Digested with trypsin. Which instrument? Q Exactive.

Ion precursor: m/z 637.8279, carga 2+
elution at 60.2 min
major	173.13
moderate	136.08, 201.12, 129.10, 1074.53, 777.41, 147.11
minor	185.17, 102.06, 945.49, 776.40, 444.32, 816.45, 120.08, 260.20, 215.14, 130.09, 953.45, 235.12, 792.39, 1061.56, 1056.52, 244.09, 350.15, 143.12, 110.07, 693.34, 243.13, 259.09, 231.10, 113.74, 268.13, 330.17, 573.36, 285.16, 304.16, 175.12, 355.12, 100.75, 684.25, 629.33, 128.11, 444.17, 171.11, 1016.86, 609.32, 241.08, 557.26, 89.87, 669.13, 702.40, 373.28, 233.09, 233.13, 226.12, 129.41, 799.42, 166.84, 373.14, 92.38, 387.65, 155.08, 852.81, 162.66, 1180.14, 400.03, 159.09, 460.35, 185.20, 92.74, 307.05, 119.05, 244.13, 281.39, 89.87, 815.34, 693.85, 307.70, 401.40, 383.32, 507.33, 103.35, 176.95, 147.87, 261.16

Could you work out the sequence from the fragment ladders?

At charge 2+, a precursor m/z of 637.8279 gives a neutral mass of 1273.641 Da.

y series from the C-terminal end, starting value H2O + H+ (19.018):
y1 147.11: +128.09 = K
y2 260.20: +113.09 = L/I
y3 373.28: +113.08 = L/I
y4 444.32: +71.04 = A
y5 573.36: +129.04 = E
y6 702.40: +129.04 = E
y7 816.45: +114.05 = N
y8 945.49: +129.04 = E
y9 1074.53: +129.04 = E
Going from the last y ion to the whole peptide (MH+): 200.12 = a gap (could be L/I + S, or T + V, in either order)

b series, read from the N-terminus, beginning at a proton (1.007):
b2 201.12: +200.11 = a gap (could be L/I + S, or T + V, in either order)
b3 330.17: +129.05 = E

The steps fix <200.11>EENEEALLK, where a mass stands for residues that they leave open. L stands for leucine or isoleucine, which have the same mass.

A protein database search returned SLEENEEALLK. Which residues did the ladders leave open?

SL accounts for the 200.11 gap (calc. 200.116).
Total: 1273.640 Da calculated, 1273.641 Da from the precursor.

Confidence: 99%
Peaks accounted for:
ion	m/z
a_2+	173.13
b_2+	201.12
y_1-H2O+	129.10
y_9+	1074.53
y_1+	147.11
immonium E	102.06
y_8+	945.49
y_4+	444.32
y_7+	816.45
y_2+	260.20
LE-CO internal	215.14
y_1-NH3+	130.09
y_9-H2O+	1056.52
EN internal	244.09
LE internal	243.13
EE internal	259.09
EE-CO internal	231.10
b_3+	330.17
y_5+	573.36
EEN-H2O internal	355.12
NEEA internal	444.17
EE-H2O internal	241.08
y_6+	702.40
y_3+	373.28
y_7-NH3+	799.42
EEN internal	373.14